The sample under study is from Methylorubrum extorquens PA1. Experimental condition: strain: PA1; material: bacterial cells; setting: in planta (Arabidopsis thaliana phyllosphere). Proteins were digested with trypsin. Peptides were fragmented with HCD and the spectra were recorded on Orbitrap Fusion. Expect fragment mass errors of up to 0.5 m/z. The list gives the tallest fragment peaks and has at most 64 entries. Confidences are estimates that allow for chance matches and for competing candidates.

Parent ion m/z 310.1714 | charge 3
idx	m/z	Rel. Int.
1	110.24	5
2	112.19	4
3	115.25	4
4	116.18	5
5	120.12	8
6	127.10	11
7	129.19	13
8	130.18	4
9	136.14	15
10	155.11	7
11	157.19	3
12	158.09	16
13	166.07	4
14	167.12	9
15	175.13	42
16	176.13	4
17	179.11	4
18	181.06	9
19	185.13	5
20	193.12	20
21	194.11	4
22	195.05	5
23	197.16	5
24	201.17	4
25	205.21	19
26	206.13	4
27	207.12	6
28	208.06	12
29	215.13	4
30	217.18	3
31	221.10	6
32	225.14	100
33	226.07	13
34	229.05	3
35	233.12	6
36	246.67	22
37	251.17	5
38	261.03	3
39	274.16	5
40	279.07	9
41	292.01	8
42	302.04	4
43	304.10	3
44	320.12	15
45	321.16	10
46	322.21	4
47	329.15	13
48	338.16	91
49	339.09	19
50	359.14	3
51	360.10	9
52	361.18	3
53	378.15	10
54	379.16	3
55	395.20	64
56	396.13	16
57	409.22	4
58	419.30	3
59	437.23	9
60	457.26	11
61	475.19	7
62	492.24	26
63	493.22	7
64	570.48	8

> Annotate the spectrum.
y1 +R 175.13
y3 +GY 395.20
y4 +P 492.24
y4^2 246.67
b2 +SH 225.14
b4 +LV 437.23
y1-NH3 158.09
b2-H2O 207.12
b3-H2O or y2-H2O 320.12
y2 or b3 338.16
y3-NH3 or b7^2 378.15
Imm-Y 136.14
y3 M+1 396.13
y4 M+1 493.22

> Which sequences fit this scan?
SHLVPGYR
How sure: firm
Next best: n/a

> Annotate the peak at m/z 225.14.
m/z 225.14 is due to b2, that is, the first 2 residues (SH), charge 1+.